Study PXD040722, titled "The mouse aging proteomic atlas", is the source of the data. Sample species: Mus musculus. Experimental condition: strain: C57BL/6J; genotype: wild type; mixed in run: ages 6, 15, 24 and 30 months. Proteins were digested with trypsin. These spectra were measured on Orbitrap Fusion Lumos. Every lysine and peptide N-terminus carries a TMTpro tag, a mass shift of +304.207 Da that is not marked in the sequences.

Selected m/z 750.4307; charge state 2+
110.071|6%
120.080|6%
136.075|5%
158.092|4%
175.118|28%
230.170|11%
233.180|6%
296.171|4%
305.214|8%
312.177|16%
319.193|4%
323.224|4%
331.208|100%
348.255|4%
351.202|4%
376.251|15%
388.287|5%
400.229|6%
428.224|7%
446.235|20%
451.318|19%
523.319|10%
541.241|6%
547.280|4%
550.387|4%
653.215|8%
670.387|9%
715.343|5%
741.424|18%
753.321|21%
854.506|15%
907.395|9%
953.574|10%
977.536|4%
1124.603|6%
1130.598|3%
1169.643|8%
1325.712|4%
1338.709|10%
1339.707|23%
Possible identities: {"AFFALVTN[+0.9840]GVR": 0.99}
Mods: deamidation on N8 | Formula: C64[13C]7H111N15[15N]2O18 | Stretches of unproven order: G9-V10
Ion assignments: F immonium = 120.080; y1-NH3 = 158.092; y1 = 175.118; tag ion = 305.214; y3 = 331.208; a1 = 348.255; b1 = 376.251; y4-H2O = 428.224; y4 = 446.235; b2 = 523.319; y5 = 547.280; b3 = 670.387; b4 = 741.424; b5 = 854.506; b6 = 953.574; y9 = 977.536; y10 = 1124.603; b8 = 1169.643